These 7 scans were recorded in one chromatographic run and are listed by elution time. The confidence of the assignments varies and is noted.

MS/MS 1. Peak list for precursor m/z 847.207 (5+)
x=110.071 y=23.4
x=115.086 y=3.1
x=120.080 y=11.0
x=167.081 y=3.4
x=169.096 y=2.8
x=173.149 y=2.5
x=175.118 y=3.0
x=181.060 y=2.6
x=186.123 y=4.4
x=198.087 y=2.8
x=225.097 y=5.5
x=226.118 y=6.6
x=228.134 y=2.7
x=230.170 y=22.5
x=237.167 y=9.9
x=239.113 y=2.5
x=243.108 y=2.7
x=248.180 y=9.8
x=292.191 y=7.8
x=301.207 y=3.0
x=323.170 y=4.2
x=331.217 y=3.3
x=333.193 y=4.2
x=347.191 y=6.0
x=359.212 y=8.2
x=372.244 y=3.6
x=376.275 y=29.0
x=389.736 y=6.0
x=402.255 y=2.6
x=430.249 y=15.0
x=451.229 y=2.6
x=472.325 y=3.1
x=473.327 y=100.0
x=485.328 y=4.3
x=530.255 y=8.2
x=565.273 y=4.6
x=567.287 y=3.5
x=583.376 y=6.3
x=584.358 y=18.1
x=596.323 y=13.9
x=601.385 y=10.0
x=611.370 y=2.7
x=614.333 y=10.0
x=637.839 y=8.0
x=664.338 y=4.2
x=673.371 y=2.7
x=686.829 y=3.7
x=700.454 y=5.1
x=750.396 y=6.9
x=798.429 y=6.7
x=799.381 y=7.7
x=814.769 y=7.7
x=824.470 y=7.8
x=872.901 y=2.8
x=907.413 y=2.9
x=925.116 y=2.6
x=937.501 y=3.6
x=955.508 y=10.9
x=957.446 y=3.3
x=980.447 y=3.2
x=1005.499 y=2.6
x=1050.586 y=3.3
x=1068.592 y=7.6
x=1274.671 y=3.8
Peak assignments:
376.275 y(1)
473.327 y(2)
237.167 y(2)++
601.385 y(3)
700.454 y(4)
359.212 b(1)
430.249 b(2)
614.333 b(4)
824.470 b(6)
955.508 b(7)
1068.592 b(8)
686.829 b(10)++
799.381 b(12)++
872.901 b(13)++
980.447 b(15)++
583.376 y(3)-H2O
584.358 y(3)-NH3
596.323 b(4)-H2O
937.501 b(7)-H2O
1050.586 b(8)-H2O
1274.671 b(10)-H3PO4
637.839 b(10)-H3PO4++
750.396 b(12)-H3PO4++
907.413 b(14)-H2O++
331.217 a(1)
402.255 a(2)
169.096 int(AP)
226.118 int(PQ)
228.134 int(VQ)
239.113 int(TH)
243.108 int(QN)
323.170 int(PPQ)
451.229 int(PPQQ)
565.273 int(PPQQN)
567.287 int(PQQNV)
664.338 int(PPQQNV)
110.071 imm H
120.080 imm F
230.170 intact tag
Peptide: (tmt)-EAPSPLMIHS(ph)PQM(ox)SQFQSLTHQS(ph)PPQQNVQPK(tmt) (prob. 60%) or (tmt)-EAPSPLMIHS(ph)PQM(ox)S(ph)QFQSLTHQSPPQQNVQPK(tmt) (prob. 10%) or (tmt)-EAPSPLMIHS(ph)PQM(ox)SQFQS(ph)LTHQSPPQQNVQPK(tmt) (prob. 10%) or (tmt)-EAPSPLMIHS(ph)PQM(ox)SQFQSLT(ph)HQSPPQQNVQPK(tmt) (prob. 10%)
Source protein: Bromodomain-containing protein 4 (BRD4, O60885); Organism: Homo sapiens; Observed mass: 4230.999 Da

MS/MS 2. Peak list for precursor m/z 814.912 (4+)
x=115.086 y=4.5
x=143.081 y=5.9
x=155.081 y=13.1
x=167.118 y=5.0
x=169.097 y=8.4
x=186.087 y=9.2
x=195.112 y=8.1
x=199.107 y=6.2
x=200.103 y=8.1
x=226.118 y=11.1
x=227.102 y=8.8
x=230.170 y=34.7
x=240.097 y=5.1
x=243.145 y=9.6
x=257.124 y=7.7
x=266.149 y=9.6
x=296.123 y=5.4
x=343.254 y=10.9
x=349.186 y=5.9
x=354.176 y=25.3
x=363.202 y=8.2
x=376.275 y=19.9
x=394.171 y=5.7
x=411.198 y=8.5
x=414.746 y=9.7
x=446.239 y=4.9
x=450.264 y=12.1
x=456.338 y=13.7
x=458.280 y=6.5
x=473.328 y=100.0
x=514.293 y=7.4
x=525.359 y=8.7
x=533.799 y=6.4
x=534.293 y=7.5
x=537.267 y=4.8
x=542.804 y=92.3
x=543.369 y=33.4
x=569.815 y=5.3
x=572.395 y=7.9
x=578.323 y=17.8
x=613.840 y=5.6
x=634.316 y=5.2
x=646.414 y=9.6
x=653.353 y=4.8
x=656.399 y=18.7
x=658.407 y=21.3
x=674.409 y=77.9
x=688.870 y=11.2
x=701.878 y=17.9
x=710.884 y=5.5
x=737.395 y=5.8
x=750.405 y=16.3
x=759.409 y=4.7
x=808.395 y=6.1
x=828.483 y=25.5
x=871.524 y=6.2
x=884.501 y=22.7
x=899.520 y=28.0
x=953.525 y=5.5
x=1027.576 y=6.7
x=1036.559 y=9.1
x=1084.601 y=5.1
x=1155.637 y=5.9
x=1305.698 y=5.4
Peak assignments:
376.275 y(1)
473.328 y(2)
658.407 y(4)
884.501 y(6)
808.395 y(13)++
343.254 b(1)
456.338 b(2)
543.369 b(3)
674.409 b(4)
828.483 b(6)
899.520 b(7)
1027.576 b(8)
1084.601 b(9)
1155.637 b(10)
953.525 y(7)-H3PO4
710.884 y(12)-H3PO4++
759.409 y(13)-H3PO4++
525.359 b(3)-H2O
656.399 b(4)-H2O
646.414 a(4)
871.524 a(7)
115.086 int(AA-CO)
143.081 int(AA)
155.081 int(PG)
167.118 int(PP-CO)
169.097 int(PA)
186.087 int(QG)
195.112 int(PP)
199.107 int(EP-CO)
200.103 int(AQ)
226.118 int(QP)
227.102 int(EP)
257.124 int(GAQ)
266.149 int(PPA)
354.176 int(PGAQ)
363.202 int(PPPA)
411.198 int(PGAQG)
230.170 intact tag
Peptide: (tmt)-LLSMPGAQGAAAAGSEPPPATTS(ph)PEGQPK(tmt) (prob. 90%)
Modifications: a TMT 6/10/11-plex tag on the N-terminus, phosphorylation on S23 and a TMT 6/10/11-plex tag on K29; Chemical formula: C132[13C]8H229N34[15N]2O48PS; Calculated mass: 3255.6252 Da; Intensity explained: 68%; Bond coverage: 14 of 28; Source protein: Histone-lysine N-methyltransferase EHMT2 (EHMT2, Q96KQ7); Organism: Homo sapiens; Observed mass: 3255.619 Da

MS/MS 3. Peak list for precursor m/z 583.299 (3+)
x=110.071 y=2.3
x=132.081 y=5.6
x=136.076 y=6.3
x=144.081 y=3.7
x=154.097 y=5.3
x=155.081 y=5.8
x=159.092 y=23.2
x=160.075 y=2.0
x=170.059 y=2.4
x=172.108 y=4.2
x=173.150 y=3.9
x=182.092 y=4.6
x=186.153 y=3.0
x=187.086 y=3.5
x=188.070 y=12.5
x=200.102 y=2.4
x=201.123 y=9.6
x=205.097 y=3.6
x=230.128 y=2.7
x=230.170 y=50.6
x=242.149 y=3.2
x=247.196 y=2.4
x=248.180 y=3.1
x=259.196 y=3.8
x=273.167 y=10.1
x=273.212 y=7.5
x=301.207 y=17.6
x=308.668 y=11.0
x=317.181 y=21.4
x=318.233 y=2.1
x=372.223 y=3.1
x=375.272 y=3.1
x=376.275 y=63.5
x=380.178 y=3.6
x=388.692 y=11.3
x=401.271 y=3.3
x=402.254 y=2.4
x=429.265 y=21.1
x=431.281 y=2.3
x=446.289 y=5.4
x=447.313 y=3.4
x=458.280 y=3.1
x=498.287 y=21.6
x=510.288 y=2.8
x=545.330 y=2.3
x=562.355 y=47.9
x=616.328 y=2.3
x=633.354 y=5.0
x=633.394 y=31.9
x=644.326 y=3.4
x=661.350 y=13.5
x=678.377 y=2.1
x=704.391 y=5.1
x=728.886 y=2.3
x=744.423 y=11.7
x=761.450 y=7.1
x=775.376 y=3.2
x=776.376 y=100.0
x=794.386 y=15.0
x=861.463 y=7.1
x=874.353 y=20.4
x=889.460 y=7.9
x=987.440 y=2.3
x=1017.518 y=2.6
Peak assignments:
376.275 y(1)
562.355 y(2)
633.394 y(3)
761.450 y(4)
301.207 b(1)
429.265 b(2)
874.353 b(5)
987.440 b(6)
545.330 y(2)-NH3
273.167 y(2)-NH3++
744.423 y(4)-NH3
498.287 b(3)-H3PO4
661.350 b(4)-H3PO4
776.376 b(5)-H3PO4
889.460 b(6)-H3PO4
1017.518 b(7)-H3PO4
273.212 a(1)
401.271 a(2)
172.108 int(QA-CO)
200.102 int(QA)
242.149 int(IQ)
136.076 imm Y
159.092 imm W
230.170 intact tag
Peptide: (tmt)-AQS(ph)YDIQAWK(tmt) (prob. 99%)
Modifications: a TMT 6/10/11-plex tag on the N-terminus, phosphorylation on S3 and a TMT 6/10/11-plex tag on K10; Chemical formula: C71[13C]8H121N16[15N]2O24P; Calculated mass: 1746.8748 Da; Intensity explained: 71%; Bond coverage: 7 of 9; Source protein: PH-interacting protein (PHIP, Q8WWQ0); Organism: Homo sapiens; Observed mass: 1746.875 Da

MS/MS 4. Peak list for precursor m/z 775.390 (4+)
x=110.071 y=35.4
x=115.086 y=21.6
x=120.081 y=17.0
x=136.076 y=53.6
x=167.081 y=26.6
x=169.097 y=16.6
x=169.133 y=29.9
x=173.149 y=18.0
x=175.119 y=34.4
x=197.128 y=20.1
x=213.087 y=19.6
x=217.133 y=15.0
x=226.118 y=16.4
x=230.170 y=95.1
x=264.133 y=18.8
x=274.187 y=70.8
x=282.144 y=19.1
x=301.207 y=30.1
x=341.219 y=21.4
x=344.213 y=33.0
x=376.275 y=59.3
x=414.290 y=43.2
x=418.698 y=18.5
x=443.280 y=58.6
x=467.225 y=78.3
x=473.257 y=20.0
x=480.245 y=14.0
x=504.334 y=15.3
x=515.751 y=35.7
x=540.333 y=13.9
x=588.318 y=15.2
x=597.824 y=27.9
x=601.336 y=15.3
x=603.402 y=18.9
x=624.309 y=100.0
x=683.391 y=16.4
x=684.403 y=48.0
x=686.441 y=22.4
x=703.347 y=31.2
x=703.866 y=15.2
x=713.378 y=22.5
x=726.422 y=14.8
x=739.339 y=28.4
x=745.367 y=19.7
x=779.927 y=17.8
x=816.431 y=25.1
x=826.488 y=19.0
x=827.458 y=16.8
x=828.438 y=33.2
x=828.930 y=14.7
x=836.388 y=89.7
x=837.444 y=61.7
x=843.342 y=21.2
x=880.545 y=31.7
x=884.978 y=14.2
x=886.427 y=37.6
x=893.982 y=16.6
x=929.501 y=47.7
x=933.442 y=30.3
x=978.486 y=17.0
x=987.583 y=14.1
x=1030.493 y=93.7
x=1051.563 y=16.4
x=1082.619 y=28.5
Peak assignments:
175.119 y(1)
624.309 y(6)
739.339 y(7)
836.388 y(8)
418.698 y(8)++
933.442 y(9)
467.225 y(9)++
1030.493 y(10)
515.751 y(10)++
843.342 b(6)
886.427 b(12)++
978.486 b(14)++
473.257 b(3)-H3PO4
745.367 b(6)-H3PO4
779.927 b(11)-H3PO4++
837.444 b(12)-H3PO4++
893.982 b(13)-H3PO4++
929.501 b(14)-H3PO4++
213.087 int(PD)
341.219 int(NLL)
588.318 int(DK(tmt)D)
703.347 int(DK(tmt)DD)
136.076 imm Y
230.170 intact tag
Peptide: (tmt)-SS(ph)STGNLLDK(tmt)DDLAIPPPDYGAASR (prob. 40%) or (tmt)-SSS(ph)TGNLLDK(tmt)DDLAIPPPDYGAASR (prob. 25%) or (tmt)-S(ph)SSTGNLLDK(tmt)DDLAIPPPDYGAASR (prob. 20%) or (tmt)-SSST(ph)GNLLDK(tmt)DDLAIPPPDYGAASR (prob. 10%)
Source protein: BAR/IMD domain-containing adapter protein 2 (BAIAP2, Q9UQB8); Organism: Homo sapiens; Observed mass: 3097.531 Da

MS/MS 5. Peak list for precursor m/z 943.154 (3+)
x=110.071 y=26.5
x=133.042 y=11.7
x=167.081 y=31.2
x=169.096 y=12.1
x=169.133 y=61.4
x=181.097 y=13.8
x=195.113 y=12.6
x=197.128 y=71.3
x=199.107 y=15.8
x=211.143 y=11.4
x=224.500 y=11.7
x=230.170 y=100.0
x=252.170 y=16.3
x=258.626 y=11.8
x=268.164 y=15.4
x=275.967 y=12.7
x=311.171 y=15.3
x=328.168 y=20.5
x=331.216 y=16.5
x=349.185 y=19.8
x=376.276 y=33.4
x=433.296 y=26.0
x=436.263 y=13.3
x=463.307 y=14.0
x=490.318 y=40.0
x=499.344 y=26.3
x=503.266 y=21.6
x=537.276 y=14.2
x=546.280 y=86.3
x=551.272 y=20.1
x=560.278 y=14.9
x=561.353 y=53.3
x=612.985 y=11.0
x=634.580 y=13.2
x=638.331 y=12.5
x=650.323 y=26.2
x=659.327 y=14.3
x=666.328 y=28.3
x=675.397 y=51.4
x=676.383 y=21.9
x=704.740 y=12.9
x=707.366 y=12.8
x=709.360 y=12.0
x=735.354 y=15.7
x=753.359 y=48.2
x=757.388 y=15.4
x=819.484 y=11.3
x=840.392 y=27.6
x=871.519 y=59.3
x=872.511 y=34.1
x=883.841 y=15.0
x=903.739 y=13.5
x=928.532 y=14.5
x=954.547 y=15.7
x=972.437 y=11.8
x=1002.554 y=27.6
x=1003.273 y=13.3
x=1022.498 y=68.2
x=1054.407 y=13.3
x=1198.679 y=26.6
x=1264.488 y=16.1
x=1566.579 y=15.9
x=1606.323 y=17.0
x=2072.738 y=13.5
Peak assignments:
376.276 y(1)
433.296 y(2)
490.318 y(3)
561.353 y(4)
675.397 y(5)
871.519 y(7)
436.263 y(7)++
1002.554 y(8)
1198.679 y(10)
503.266 b(3)
666.328 b(4)
753.359 b(5)
840.392 b(6)
735.354 b(5)-H2O
1022.498 b(8)-H3PO4
331.216 a(1)
638.331 a(4)
311.171 int(PVN)
328.168 int(PVM)
230.170 intact tag
Peptide: (tmt)-EGSYSSLS(ph)PPTLTPVMPVNAGGK(tmt) (prob. 98%)
Modifications: a TMT 6/10/11-plex tag on the N-terminus, phosphorylation on S8 and a TMT 6/10/11-plex tag on K23; Chemical formula: C116[13C]8H202N27[15N]2O41PS; Calculated mass: 2826.4280 Da; Intensity explained: 45%; Bond coverage: 12 of 22; Source protein: Probable JmjC domain-containing histone demethylation protein 2C (JMJD1C, Q15652); Organism: Homo sapiens; Observed mass: 2826.440 Da

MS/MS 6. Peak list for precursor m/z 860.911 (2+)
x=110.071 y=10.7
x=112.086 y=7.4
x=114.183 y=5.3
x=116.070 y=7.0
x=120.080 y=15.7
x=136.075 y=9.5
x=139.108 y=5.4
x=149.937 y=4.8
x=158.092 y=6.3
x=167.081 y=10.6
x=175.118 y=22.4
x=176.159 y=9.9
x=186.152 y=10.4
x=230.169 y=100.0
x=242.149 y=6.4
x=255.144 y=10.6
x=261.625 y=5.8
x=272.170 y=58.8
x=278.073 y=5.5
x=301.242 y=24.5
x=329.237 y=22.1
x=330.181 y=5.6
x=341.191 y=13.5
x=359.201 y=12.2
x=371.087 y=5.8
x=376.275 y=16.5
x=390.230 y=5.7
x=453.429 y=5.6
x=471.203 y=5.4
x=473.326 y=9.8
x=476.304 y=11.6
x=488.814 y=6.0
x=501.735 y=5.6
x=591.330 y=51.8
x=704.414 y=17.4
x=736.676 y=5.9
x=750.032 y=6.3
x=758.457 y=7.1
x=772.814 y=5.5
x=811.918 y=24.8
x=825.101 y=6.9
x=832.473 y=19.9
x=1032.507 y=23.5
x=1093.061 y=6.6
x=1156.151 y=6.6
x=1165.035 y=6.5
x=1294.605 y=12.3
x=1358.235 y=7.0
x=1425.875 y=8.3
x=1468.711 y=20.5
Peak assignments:
175.118 y(1)
272.170 y(2)
329.237 b(1)
476.304 b(2)
591.330 b(3)
704.414 b(4)
832.473 b(5)
158.092 y(1)-NH3
255.144 y(2)-NH3
341.191 y(3)-H3PO4
1032.507 y(9)-H3PO4
1294.605 y(11)-H3PO4
301.242 a(1)
811.918 precursor-H3PO4++
242.149 int(LQ)
112.086 imm R-NH3
120.080 imm F
230.169 intact tag
Peptide: (tmt)-VFDLQFSTDS(ph)PR (prob. 50%) or (tmt)-VFDLQFS(ph)TDSPR (prob. 30%) or (tmt)-VFDLQFST(ph)DSPR (prob. 15%)
Source protein: Condensin complex subunit 2 (NCAPH, Q15003); Organism: Homo sapiens; Observed mass: 1719.807 Da

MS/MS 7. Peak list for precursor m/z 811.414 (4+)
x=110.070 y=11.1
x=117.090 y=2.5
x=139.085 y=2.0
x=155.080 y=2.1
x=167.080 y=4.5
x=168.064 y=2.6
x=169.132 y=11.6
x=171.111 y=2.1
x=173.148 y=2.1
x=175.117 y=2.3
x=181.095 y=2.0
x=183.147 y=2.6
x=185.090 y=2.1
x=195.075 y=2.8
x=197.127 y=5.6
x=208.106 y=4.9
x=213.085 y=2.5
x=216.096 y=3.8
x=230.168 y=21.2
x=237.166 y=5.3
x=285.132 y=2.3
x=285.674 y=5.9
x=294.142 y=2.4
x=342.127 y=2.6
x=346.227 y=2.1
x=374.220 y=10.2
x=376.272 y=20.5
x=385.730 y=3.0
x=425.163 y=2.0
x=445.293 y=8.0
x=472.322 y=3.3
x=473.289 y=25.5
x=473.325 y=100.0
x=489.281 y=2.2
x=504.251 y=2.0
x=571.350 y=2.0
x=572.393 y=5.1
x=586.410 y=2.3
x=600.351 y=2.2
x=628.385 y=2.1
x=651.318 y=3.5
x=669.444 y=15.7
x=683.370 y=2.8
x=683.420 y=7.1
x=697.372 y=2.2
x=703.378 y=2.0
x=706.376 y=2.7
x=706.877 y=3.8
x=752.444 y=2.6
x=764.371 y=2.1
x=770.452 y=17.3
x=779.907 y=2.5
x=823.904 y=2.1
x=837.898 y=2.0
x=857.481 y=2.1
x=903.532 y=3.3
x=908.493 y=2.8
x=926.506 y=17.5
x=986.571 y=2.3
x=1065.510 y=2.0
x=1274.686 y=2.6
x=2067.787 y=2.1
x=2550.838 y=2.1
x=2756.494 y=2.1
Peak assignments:
376.272 y(1)
473.325 y(2)
237.166 y(2)++
572.393 y(3)
669.444 y(4)
374.220 b(2)
473.289 b(3)
683.420 b(5)
770.452 b(6)
857.481 b(7)
764.371 b(13)++
837.898 b(14)++
752.444 b(6)-H2O
926.506 b(8)-H3PO4
346.227 a(2)
445.293 a(3)
169.132 int(VP-CO)
185.090 int(PD-CO)
197.127 int(VP)
213.085 int(PD)
216.096 int(TN)
285.132 int(HF)
342.127 int(PDE)
504.251 int(PPATH)
651.318 int(PPATHF)
110.070 imm H
230.168 intact tag
Peptide: (tmt)-GSVPLSSS(ph)PPATHFPDETEITNPVPK(tmt) (prob. 85%)
Modifications: a TMT 6/10/11-plex tag on the N-terminus, phosphorylation on S8 and a TMT 6/10/11-plex tag on K26; Chemical formula: C136[13C]8H227N32[15N]2O48P; Calculated mass: 3241.6314 Da; Intensity explained: 76%; Bond coverage: 11 of 25; Source protein: DNA topoisomerase 2-alpha (TOP2A, P11388); Organism: Homo sapiens; Observed mass: 3241.627 Da

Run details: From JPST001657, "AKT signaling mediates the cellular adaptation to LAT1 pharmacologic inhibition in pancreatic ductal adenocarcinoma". Source species: Homo sapiens. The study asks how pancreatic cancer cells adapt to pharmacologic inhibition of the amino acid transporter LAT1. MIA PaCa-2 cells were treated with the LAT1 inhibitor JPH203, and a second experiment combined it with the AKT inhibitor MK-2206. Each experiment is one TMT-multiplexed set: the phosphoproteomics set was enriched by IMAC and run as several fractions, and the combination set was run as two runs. The protein sample was treated with trypsin for digestion. Analysis was carried out on Q Exactive.